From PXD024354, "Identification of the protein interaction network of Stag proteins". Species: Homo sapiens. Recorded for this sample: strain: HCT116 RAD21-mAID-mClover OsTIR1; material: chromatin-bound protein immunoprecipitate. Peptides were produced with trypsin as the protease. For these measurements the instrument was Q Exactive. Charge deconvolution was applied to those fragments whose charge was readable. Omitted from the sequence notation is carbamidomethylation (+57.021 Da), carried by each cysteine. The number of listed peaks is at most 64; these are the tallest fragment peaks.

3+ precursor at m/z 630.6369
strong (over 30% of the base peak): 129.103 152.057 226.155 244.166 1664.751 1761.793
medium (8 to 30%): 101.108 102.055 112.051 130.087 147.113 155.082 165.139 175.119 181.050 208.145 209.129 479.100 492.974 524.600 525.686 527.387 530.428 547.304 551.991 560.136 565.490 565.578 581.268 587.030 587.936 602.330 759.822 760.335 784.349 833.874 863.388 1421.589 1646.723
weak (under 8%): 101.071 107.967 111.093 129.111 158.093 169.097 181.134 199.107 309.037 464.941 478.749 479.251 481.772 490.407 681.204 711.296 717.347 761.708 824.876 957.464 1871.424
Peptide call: KPPTANNSQAPSTNSEPK with a sodium ion in place of a proton (+21.982 Da) (unlocalised) (low, 40%) or none of these (low, 60%)
Peak assignments:
129.103	y1-H2O
244.166	y2
1664.751	y16
1761.793	y17
226.155	b2
147.113	y1
587.936	y17 3+
784.349	y7
130.087	y1-NH3
208.145	b2-H2O
863.388	y8-H2O
101.108	a1
209.129	b2-NH3
101.071	imm. Q
199.107	int. PT
169.097	int. AP